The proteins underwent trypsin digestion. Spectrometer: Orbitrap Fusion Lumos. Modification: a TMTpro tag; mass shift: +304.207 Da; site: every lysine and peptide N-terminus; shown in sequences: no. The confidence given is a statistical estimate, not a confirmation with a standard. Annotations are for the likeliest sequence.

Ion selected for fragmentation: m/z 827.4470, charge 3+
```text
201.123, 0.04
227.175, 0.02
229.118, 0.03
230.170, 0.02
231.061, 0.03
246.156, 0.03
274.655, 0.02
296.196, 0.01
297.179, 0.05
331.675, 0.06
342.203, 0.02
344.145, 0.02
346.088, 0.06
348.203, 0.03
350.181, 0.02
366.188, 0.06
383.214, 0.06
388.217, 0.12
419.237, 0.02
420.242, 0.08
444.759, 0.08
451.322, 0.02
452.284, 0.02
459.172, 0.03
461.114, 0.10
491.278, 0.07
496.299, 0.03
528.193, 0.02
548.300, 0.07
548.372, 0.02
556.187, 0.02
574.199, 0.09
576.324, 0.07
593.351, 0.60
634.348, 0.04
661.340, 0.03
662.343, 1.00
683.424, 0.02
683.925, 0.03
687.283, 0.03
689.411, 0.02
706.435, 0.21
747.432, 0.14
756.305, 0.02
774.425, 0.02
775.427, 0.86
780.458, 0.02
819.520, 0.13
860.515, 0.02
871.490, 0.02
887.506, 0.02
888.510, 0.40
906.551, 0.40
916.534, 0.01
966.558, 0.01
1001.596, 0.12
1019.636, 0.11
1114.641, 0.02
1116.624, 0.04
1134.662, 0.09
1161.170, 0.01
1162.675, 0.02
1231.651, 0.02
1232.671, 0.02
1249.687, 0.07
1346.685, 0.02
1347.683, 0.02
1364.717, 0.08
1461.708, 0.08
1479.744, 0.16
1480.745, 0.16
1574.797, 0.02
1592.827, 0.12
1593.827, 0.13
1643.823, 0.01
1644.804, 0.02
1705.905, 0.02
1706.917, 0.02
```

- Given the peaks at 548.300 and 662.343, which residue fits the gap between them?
  The gap equals 114.043 and corresponds to asparagine (N), which has a residue mass of 114.043.

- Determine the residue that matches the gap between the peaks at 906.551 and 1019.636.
  Difference 113.085, in line with leucine or isoleucine (L/I) (residue mass 113.084).

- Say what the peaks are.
  246.156 = y2; 383.214 = y3; 496.299 = y4; 593.351 = y5; 297.179 = y5 2+; 706.435 = y6; 819.520 = y7; 906.551 = y8; 1019.636 = y9; 1134.662 = y10; 1249.687 = y11; 1364.717 = y12; 1479.744 = y13; 1592.827 = y14; 1705.905 = y15; 420.242 = b1; 491.278 = b2; 548.300 = b3; 662.343 = b4; 775.427 = b5; 888.510 = b6; 1001.596 = b7; 1116.624 = b8; 1231.651 = b9; 1346.685 = b10; 1461.708 = b11; 1574.797 = b12; 366.188 = y3-NH3; 576.324 = y5-NH3; 689.411 = y6-NH3; 1232.671 = y11-NH3; 1347.683 = y12-NH3; 871.490 = b6-NH3; 1644.804 = b13-NH3; 634.348 = a4; 747.432 = a5; 860.515 = a6; 201.123 = int. IS; 227.175 = int. II; 229.118 = int. ID; 231.061 = int. DD; 342.203 = int. IID; 344.145 = int. IDD; 346.088 = int. DDD; 348.203 = int. PLH; 419.237 = int. PLHA; 459.172 = int. IDDD; 461.114 = int. DDDD; 1480.745 = y13 M+1; 1593.827 = y14 M+1; 1706.917 = y15 M+1

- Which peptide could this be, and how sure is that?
  #1 DAGNIIIDDDDISLLPLHAR [near certain]

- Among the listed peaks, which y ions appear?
  y2, y3, y4, y5, y6, y7, y8, y9, y10, y11, y12, y13, y14 and y15.

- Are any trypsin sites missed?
  None were missed.